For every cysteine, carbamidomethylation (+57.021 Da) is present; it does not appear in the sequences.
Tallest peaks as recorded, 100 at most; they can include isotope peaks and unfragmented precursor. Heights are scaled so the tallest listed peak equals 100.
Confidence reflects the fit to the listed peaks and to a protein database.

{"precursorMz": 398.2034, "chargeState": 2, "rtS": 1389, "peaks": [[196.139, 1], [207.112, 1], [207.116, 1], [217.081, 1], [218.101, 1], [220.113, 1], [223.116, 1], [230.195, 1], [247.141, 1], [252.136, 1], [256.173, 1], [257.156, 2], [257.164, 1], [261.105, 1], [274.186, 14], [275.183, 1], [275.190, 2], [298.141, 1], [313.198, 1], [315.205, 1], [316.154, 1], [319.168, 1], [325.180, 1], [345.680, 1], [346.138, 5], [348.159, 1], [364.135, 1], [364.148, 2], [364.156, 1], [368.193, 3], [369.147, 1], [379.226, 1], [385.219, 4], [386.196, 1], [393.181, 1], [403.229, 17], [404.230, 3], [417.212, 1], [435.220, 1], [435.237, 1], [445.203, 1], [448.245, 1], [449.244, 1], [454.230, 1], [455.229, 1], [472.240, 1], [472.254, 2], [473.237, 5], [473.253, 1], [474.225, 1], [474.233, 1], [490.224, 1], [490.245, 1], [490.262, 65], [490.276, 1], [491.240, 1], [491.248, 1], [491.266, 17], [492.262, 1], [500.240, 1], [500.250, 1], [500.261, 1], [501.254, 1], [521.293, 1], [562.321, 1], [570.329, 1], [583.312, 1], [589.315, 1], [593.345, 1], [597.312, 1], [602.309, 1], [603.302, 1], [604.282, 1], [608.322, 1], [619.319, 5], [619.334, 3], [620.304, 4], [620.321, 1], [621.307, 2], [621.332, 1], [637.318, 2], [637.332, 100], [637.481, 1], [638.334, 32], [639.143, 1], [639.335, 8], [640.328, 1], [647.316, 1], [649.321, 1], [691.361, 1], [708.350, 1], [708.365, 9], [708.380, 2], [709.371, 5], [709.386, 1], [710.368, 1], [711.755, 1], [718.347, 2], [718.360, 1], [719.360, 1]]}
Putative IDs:
1) SAFSEVR	0.99
Modifications: none
Molecular formula: C34H54N10O12
Precursor error: -0.0 ppm
Share of listed intensity explained: 78%
Cleavages seen: 5 of 6
Protein's organism: Candidatus Lokiarchaeum
Order taken from the database: V6-R7
Marked peaks: 274.186 -> y2 | 403.229 -> y3 | 490.262 -> y4 | 637.332 -> y5 | 319.168 -> y5++ | 708.365 -> y6 | 393.181 -> b4 | 257.156 -> y2-NH3 | 385.219 -> y3-H2O | 472.254 -> y4-H2O | 473.237 -> y4-NH3 | 619.319 -> y5-H2O | 620.304 -> y5-NH3 | 345.680 -> y6-H2O++ | 217.081 -> internal SE | 346.138 -> internal FSE-H2O | 364.148 -> internal FSE | 275.190 -> y2 iso1 | 404.230 -> y3 iso1 | 473.253 -> y4-H2O iso1 | 620.321 -> y5-H2O iso1 | 621.307 -> y5-NH3 iso1 | 638.334 -> y5 iso1 | 639.335 -> y5 iso2 | 709.371 -> y6 iso1 | 710.368 -> y6 iso2

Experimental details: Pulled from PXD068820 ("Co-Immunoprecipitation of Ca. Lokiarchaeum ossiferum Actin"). Taxon: Candidatus Lokiarchaeum ossiferum. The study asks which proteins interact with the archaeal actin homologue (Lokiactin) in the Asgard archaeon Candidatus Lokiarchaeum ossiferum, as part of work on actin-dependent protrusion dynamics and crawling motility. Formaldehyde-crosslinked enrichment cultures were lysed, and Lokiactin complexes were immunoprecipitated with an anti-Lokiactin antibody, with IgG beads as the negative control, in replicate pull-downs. Experimental condition: material: formaldehyde-crosslinked cell lysate; treatment: IgG beads (control); extract: immunoprecipitation, on-bead digest. Peptides were produced with trypsin as the protease. MS instrument: timsTOF HT.